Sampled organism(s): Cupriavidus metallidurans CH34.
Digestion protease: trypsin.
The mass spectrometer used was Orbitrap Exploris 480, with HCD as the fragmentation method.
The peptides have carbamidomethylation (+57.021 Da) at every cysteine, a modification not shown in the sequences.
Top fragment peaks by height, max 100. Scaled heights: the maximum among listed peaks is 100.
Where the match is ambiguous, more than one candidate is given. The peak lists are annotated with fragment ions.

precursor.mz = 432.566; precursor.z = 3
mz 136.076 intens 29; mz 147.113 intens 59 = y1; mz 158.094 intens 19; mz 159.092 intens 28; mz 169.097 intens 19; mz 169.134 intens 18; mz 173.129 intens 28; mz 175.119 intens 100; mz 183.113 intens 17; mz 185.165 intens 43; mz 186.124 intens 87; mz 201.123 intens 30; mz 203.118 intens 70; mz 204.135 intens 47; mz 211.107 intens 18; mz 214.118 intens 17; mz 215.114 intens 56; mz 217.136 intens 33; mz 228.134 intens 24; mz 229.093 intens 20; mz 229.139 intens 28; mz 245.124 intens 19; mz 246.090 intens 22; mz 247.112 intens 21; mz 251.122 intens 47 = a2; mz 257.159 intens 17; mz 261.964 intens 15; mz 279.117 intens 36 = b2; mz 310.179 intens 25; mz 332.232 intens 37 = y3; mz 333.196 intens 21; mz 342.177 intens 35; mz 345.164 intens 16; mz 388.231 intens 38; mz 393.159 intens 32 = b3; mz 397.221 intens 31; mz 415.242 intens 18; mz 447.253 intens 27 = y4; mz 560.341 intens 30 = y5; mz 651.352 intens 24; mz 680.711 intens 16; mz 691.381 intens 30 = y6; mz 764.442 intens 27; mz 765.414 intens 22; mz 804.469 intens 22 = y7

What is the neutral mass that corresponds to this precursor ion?
The expression (m/z − 1.00728) × 3 evaluates to 1294.676 Da.

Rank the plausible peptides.
FMNVLMLDGKK (99%)

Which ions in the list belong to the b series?
b2 and b3.

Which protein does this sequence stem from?
Small ribosomal subunit protein uS7 (rpsG, Q1LI28), residues 26 to 36.

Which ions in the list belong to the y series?
y1, y3, y4, y5, y6 and y7.

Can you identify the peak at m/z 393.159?
m/z 393.159: b3, the first 3 residues (FMN), charge 1+.